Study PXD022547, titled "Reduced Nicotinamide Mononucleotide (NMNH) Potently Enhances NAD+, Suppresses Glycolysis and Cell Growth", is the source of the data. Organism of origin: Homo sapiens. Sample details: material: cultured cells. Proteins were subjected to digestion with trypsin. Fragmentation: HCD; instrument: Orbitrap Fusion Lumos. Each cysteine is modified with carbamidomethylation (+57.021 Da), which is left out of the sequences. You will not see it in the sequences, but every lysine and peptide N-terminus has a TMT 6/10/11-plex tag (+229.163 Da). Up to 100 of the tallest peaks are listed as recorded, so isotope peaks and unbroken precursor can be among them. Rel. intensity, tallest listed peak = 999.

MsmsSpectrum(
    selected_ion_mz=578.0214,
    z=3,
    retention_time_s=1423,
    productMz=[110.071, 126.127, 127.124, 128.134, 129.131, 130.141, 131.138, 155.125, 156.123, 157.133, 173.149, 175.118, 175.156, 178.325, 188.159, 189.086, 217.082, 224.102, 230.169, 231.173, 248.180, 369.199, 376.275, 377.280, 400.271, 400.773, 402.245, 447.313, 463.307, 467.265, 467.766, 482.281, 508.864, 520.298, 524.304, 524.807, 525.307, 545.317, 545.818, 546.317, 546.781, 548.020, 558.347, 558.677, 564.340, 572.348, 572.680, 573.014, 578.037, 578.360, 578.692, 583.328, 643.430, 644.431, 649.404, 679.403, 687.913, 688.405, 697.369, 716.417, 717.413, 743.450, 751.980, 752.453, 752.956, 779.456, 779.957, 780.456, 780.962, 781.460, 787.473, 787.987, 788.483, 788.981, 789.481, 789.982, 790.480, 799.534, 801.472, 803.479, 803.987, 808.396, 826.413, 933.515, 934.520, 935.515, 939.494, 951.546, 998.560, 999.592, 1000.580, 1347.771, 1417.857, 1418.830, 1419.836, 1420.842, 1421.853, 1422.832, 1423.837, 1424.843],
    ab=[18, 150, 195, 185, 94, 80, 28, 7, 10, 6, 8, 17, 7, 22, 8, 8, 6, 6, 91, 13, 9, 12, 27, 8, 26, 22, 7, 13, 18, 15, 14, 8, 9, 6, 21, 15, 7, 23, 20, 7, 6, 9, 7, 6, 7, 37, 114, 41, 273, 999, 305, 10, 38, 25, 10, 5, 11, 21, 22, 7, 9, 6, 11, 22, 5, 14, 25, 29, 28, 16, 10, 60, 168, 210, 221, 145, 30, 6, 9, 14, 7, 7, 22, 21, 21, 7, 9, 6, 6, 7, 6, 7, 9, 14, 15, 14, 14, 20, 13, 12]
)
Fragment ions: 376.28 [y1 +K], 447.31 [y2 +A], 643.43 [y4 +PV], 799.53 [y5 +R], 400.27 [y5 2+], 933.52 [b4], 467.27 [b4 2+], 545.32 [b5 2+ +R], 801.47 [b3-NH3], 572.35 [parent-NH3 3+], 230.17 [whole tag], 126.13 [reporter], 127.12 [reporter], 128.13 [reporter], 129.13 [reporter], 130.14 [reporter], 131.14 [reporter], 231.17 [whole tag isotope], 377.28 [y1 isotope], 400.77 [y5 2+ isotope], 467.77 [b4 2+ isotope], 545.82 [b5 2+ isotope], 546.32 [b5 2+ 2nd isotope], 644.43 [y4 isotope], 934.52 [b4 isotope], 935.52 [b4 2nd isotope]
Top hit: KACDRPVAK [good]
PTMs: only the fixed ones
Error: -0.6 ppm
Cleavages seen: 4 of 8
Protein: Active regulator of SIRT1 (RPS19BP1, Q86WX3)
Position in protein: 102-110
Measured neutral mass: 1731.042 Da
Order not fixed by the main ion series: K1-D4, P6-V7